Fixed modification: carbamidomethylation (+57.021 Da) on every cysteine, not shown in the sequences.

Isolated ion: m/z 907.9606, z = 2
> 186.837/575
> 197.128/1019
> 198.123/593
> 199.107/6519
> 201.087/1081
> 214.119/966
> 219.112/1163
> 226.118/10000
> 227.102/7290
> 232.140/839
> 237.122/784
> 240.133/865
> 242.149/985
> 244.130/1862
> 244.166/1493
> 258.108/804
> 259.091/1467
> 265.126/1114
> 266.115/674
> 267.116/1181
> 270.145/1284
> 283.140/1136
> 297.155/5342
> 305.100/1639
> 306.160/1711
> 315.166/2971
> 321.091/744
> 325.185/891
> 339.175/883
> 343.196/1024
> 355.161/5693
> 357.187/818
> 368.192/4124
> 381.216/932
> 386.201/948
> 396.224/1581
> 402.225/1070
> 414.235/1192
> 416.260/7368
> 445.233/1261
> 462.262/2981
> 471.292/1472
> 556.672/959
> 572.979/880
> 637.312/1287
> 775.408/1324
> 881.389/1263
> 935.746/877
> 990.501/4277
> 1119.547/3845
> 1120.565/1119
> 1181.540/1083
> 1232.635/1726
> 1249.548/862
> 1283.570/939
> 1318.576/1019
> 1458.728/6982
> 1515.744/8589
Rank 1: GNKGPELESQLMDIQR
Chance of being right: 90%
Modifications: none; Mass error: +4.1 ppm; Protein: Dynein heavy chain (LMXM_23_1310, E9AWF1); Protein positions: 599-614; Organism: Leishmania mexicana; Observed mass: 1813.907 Da
Matched peaks:
b_3-NH3	283.14
b_4-H2O	339.18
b_4	357.19
y_3	416.26
y_6	775.41
y_8	990.50
y_9	1119.55
y_10	1232.64
y_12	1458.73
y_13	1515.74

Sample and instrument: The biological source of the sample is Leishmania mexicana MHOM/GT/2001/U1103. Experimental condition: strain: MHOM/GT/2001/U1103 Cas9 T7; material: flagellar skeletons (axonemes) of promastigotes; genotype: parental (Cas9 T7); extract: detergent- and salt-insoluble flagellar skeleton fraction. The peptides come from proteins digested with trypsin. Spectra from Q Exactive, fragmentation method HCD.